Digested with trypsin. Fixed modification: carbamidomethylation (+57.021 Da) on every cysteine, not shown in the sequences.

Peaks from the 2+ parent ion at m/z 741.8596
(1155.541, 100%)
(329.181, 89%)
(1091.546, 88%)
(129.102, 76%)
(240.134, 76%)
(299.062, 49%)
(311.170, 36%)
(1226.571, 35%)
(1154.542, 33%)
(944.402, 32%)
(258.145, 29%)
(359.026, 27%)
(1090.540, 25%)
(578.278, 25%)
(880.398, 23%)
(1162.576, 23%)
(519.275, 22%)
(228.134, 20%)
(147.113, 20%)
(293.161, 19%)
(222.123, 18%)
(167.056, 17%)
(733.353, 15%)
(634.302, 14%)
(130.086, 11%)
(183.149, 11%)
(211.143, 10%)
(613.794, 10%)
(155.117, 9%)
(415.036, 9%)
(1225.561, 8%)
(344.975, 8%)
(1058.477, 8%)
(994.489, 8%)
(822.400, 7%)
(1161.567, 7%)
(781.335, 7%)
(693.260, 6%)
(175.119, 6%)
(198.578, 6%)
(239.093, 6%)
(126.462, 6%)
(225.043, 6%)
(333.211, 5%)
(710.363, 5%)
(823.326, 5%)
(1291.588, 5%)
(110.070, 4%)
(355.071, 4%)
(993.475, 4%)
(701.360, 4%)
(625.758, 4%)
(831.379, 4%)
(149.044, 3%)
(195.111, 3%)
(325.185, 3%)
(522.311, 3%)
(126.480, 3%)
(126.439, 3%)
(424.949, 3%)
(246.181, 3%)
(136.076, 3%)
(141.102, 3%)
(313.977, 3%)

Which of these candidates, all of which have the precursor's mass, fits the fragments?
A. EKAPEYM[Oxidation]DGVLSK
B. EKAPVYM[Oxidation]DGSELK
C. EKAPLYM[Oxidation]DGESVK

Option C: EKAPLYM[Oxidation]DGESVK.

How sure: 99%
Explained peaks: 147.113 (y1+) | 246.181 (y2+) | 333.211 (y3+) | 519.275 (y5+) | 634.302 (y6+) | 781.335 (y7+) | 944.402 (y8+) | 1154.542 (y10+) | 1225.561 (y11+) | 258.145 (b2+) | 329.181 (b3+) | 129.102 (y1-H2O+) | 130.086 (y1-NH3+) | 880.398 (y8-CH4SO+) | 1090.540 (y10-CH4SO+) | 240.134 (b2-H2O+) | 311.170 (b3-H2O+) | 733.353 (precursor-NH3++) | 136.076 (immonium Y)